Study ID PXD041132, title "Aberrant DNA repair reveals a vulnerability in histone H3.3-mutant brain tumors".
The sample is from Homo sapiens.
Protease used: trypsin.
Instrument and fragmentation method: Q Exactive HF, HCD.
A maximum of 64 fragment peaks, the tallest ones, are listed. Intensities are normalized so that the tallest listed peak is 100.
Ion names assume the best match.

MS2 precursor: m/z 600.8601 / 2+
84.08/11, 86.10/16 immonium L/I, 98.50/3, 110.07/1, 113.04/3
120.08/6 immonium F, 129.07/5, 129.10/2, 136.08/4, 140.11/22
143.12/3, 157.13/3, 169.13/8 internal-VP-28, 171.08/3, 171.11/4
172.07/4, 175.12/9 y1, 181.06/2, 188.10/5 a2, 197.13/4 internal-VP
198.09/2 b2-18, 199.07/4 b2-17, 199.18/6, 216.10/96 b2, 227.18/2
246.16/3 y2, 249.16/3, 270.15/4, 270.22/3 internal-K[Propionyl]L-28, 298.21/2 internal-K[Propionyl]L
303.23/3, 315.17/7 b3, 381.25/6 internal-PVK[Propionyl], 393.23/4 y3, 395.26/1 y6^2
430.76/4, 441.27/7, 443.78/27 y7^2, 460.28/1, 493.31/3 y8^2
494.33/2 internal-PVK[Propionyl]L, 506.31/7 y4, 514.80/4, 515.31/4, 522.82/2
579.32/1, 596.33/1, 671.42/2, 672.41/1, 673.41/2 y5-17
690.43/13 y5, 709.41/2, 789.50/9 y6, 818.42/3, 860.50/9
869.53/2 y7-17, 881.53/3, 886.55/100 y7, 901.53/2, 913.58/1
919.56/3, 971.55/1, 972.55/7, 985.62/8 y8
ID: TNVPVK[Propionyl]LFAR 90%
Formula: C56H93N15O14; Mass error: +2.5 ppm; Explained intensity: 70%; Bond coverage: 8 of 9; Protein: RNA-binding protein Raly (RALY, Q9UKM9); Residues: 160-169; Taxon: Homo sapiens; Observed mass: 1199.706 Da